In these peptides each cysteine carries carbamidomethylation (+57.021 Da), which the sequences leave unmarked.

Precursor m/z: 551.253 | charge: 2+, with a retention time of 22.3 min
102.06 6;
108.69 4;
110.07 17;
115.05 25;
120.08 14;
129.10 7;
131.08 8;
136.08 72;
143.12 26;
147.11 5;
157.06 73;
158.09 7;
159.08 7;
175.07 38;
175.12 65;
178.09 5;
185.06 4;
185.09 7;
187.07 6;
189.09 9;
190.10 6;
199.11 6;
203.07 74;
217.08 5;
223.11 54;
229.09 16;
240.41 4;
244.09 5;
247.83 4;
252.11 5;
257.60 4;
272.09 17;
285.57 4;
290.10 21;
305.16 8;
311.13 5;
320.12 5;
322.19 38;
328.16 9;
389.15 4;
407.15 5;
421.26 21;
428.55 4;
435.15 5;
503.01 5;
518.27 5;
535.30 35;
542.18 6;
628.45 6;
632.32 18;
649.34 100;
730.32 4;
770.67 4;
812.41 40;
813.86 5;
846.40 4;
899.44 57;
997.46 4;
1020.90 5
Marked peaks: y1 +R (175.12) | y2 +F (322.19) | y3 +V (421.26) | y4 +N (535.30) | y5 +N (649.34) | y6 +Y (812.41) | y7 +S (899.44) | b2 +SD (203.07) | b3 +S (290.10) | y1-NH3 (158.09) | y2-NH3 (305.16) | y4-NH3 (518.27) | y5-NH3 (632.32) | b2-H2O (185.06) | b3-H2O (272.09) | b4-H2O (435.15) | a2 (175.07) | NN internal (229.09) | NNV internal (328.16) | F immonium (120.08) | Y immonium (136.08)
Sequences that fit:
- SDSYNNVFR, 99%
Modifications: none
Formula: C47H68N14O17
Calculated mass: 1100.4887 Da
Bonds covered: 7 of 8
Precursor neutral mass: 1100.491 Da
Residues whose order the peaks leave open: S1-D2

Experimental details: The sample under study is from Homo sapiens. Experimental condition: method: PRM, Q Exactive, gel band 75-150 kDa; material: recombinant human full-length alpha-Klotho protein (control). Spectra were acquired by HCD fragmentation.